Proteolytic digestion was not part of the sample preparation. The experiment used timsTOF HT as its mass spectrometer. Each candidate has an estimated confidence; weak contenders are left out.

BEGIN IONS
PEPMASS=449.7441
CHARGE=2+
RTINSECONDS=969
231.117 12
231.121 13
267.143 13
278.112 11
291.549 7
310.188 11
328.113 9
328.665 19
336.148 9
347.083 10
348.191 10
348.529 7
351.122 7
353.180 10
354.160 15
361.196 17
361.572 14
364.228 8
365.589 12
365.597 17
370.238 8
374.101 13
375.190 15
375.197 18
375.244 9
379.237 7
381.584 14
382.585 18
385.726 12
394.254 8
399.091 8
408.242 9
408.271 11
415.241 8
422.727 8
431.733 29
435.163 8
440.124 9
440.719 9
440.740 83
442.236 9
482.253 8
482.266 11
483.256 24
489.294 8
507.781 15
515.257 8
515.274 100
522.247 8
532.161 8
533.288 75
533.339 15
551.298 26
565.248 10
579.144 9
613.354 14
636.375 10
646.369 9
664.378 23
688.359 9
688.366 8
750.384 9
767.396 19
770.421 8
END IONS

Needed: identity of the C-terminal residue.
Leucine or isoleucine [L/I].

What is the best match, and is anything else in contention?
* EGVKHLCL | 0.90

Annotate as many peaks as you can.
{"p-H2O++": 440.740, "b5-H2O": 533.288, "b5": 551.298, "b6": 664.378, "b7": 767.396, "internal-HLC": 354.160, "b7-H2O++": 375.190, "y5": 613.354, "b5-H2O++": 267.143, "y3": 348.191, "b6-H2O": 646.369}